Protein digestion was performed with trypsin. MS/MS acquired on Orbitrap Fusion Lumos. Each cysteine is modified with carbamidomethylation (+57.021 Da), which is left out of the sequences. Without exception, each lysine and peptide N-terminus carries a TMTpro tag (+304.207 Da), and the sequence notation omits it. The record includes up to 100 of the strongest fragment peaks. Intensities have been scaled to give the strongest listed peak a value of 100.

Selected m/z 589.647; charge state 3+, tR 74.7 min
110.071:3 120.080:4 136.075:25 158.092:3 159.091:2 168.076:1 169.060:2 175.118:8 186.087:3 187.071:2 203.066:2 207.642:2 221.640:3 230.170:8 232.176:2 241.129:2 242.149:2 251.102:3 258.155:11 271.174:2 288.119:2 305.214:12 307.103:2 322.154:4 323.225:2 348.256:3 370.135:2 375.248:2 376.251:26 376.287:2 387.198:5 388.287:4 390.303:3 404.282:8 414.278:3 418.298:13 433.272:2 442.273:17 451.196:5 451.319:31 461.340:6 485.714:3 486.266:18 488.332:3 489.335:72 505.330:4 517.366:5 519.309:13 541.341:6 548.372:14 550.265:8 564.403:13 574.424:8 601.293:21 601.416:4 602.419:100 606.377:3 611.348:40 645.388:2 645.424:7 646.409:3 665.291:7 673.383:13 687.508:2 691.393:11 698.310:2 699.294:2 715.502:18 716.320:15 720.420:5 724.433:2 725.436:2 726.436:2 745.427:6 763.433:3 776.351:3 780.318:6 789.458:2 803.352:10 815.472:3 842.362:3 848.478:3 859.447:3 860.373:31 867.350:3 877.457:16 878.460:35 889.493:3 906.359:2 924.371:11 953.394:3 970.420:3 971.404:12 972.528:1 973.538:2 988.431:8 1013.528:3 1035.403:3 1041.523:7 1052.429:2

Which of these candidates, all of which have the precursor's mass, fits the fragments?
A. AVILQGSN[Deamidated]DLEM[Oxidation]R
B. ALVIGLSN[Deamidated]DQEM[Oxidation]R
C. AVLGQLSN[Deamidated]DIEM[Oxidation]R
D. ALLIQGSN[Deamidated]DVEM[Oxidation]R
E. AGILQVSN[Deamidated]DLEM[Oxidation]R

Answer: D

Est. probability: 0.99
Labelled peaks: 158.092: y1-17, 175.118: y1, 258.155: y2-64, 305.214: intact tag, 322.154: y2, 348.256: a1, 376.251: b1, 387.198: y3-64, 451.196: y3, 461.340: a2, 486.266: y4-64, 489.335: b2, 550.265: y4, 574.424: a3, 601.293: y5-64, 602.419: b3, 665.291: y5, 687.508: a4, 715.502: b4, 716.320: y6-64, 780.318: y6, 803.352: y7-64, 860.373: y8-64, 867.350: y7, 906.359: y8-18, 924.371: y8, 988.431: y9-64, 1035.403: y9-17, 1052.429: y9